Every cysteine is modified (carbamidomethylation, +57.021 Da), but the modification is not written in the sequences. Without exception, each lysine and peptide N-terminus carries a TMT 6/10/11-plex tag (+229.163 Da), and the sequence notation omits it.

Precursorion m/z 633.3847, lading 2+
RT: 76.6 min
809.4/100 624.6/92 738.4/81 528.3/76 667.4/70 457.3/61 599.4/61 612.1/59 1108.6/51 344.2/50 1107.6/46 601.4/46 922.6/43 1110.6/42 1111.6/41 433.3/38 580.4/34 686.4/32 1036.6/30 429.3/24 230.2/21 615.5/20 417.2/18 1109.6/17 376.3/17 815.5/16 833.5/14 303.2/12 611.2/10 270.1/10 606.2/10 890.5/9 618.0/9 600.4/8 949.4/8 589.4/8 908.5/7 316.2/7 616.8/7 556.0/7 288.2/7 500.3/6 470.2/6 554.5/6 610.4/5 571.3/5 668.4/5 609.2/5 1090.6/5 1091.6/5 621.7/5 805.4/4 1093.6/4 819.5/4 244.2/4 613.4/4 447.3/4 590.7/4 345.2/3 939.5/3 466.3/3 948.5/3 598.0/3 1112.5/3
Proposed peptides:
1. NLAASFGK - very strong
PTMs: only the fixed ones
Molecular formula: C52[13C]8H98N12[15N]2O15
Monoisotopic mass: 1264.7545 Da
Cleavages seen: 7 of 7
Protein's organism: Homo sapiens
Termini: one end was not made by the enzyme
Residues the ladder does not order: none
Peak assignments: 316.2 -> a1, 344.2 -> b1, 376.3 -> y1, 429.3 -> a2, 433.3 -> y2, 457.3 -> b2, 500.3 -> a3, 528.3 -> b3, 571.3 -> a4, 580.4 -> y3, 599.4 -> b4, 600.4 -> b4 isotope, 624.6 -> p-H2O^2, 667.4 -> y4, 686.4 -> b5, 738.4 -> y5, 809.4 -> y6, 815.5 -> b6-H2O, 833.5 -> b6, 890.5 -> b7, 922.6 -> y7

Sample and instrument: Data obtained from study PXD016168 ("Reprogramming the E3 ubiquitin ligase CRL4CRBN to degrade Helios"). The sample material stems from Homo sapiens. Experimental condition: run type: fraction series; strain: Jurkat; material: cells; health: T-cell acute lymphoblastic leukemia cell line; time: 4 hours; tmt channels: vehicle (DMSO) x3, ALV1 1 µM, ALV2 1 µM; fraction: 5. The digesting enzyme was trypsin. Precursors were fragmented using CID; instrument: Orbitrap Fusion Lumos. Low-resolution MS/MS; allow 0.5 m/z on fragment masses.